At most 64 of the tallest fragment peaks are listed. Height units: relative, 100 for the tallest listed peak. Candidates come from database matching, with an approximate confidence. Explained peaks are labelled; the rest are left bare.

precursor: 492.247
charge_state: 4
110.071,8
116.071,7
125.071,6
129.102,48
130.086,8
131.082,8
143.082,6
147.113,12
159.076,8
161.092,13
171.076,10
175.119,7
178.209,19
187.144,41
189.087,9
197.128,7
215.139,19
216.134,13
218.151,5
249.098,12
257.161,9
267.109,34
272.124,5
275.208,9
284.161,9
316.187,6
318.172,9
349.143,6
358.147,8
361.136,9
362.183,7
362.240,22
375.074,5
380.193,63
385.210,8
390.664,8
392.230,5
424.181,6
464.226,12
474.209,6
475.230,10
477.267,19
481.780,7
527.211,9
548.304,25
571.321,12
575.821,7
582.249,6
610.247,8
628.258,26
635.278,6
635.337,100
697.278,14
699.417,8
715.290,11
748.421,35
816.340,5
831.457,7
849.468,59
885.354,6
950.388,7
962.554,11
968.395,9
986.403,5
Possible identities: no confident match
Measured neutral mass: 1964.959 Da

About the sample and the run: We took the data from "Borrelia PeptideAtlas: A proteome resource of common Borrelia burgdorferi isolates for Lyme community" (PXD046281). Source organism: Borreliella burgdorferi.